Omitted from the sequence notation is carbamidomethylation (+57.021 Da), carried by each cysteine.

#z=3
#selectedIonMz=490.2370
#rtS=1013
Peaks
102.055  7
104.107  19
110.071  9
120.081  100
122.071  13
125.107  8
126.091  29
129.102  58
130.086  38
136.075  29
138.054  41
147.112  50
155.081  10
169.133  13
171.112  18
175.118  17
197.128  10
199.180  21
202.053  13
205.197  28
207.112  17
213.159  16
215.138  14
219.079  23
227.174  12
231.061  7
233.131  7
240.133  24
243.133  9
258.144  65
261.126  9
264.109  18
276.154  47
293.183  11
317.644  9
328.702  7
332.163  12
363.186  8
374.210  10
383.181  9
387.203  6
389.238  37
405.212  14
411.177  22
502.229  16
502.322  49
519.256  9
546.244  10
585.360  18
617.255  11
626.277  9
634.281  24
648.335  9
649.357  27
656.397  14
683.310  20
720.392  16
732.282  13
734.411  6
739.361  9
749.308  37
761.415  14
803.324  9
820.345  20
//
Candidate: [+42.0106]-KSFNDDAM[+15.9949]LIEK 0.90
Mass error: -1.6 ppm | Matched intensity: 67% | Cleavages seen: 11 of 11 | Measured neutral mass: 1467.689 Da
Assignments: 102.055 is E immonium, 120.081 is F immonium, 129.102 is y1-H2O+, 130.086 is y1-NH3+, 147.112 is y1+, 171.112 is b1+, 199.180 is int LI-CO, 215.138 is int IE-CO, 219.079 is int AM[+15.9949], 227.174 is int LI, 231.061 is int DD, 233.131 is int M[+15.9949]L-CO, 240.133 is b2-H2O+, 243.133 is int IE, 258.144 is b2+, 261.126 is int M[+15.9949]L, 276.154 is y2+, 317.644 is b5++, 332.163 is int AM[+15.9949]L, 374.210 is int M[+15.9949]LI, 387.203 is b3-H2O+, 389.238 is y3+, 405.212 is b3+, 502.229 is b4-NH3+, 502.322 is y4+, 519.256 is b4+, 585.360 is y5-CH4SO+, 617.255 is b5-NH3+, 634.281 is b5+, 649.357 is y5+, 656.397 is y6-CH4SO+, 720.392 is y6+, 732.282 is b6-NH3+, 749.308 is b6+, 803.324 is b7-NH3+, 820.345 is b7+

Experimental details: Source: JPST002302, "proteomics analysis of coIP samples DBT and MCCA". Sample origin: Mus musculus. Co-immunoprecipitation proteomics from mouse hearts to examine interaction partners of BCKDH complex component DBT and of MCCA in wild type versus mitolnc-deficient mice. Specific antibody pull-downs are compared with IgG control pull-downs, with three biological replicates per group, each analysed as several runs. Conditions of this sample: treatment: anti-MCCA antibody pull-down. Digested with trypsin. Spectra were recorded on Q Exactive using HCD fragmentation.